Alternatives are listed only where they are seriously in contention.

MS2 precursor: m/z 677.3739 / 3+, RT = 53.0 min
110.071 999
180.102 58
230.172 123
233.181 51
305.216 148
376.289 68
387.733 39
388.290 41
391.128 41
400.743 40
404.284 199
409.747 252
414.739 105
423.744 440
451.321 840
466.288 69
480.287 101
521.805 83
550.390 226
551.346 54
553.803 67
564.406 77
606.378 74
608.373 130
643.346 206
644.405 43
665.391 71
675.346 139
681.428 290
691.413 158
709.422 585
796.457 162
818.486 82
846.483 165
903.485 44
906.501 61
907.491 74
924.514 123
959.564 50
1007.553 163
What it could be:
1. [TMTpro]-VFGTHLM[Oxidation]QDMVK[TMTpro] 99%
Elemental formula: C78[13C]14H150N18[15N]4O24S2; Calculated monoisotopic mass: 2029.0986 Da; Precursor error: +0.6 ppm; Explained intensity: 81%; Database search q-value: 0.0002; Protein match: N-alpha-acetyltransferase 35, NatC auxiliary subunit (NAA35, Q5VZE5); Location: 382-393; Stretches of unproven order: none
Interpreted peaks: 451.32 [y1 +K[TMTpro]], 550.39 [y2 +V], 681.43 [y3 +M], 796.46 [y4 +D], 924.51 [y5 +Q], 404.28 [b1 +[TMTpro]-V], 551.35 [b2 +F], 608.37 [b3 +G], 709.42 [b4 +T], 846.48 [b5 +H], 423.74 [b5^2+], 959.56 [b6 +L], 480.29 [b6^2+], 553.80 [b7^2+ +M[Oxidation]], 675.35 [b9^2+ +QD], 906.50 [y5-18], 907.49 [y5-17], 1007.55 [y6-64], 691.41 [b4-18], 414.74 [b5-18^2+], 376.29 [a1], 818.49 [a5], 391.13 [int M[Oxidation]QD], 110.07 [H immonium], 305.22 [intact tag]

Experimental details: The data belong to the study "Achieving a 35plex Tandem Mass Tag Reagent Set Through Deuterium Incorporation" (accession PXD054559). Source organism: Homo sapiens. Digestion protease: trypsin. Fragmentation method: HCD.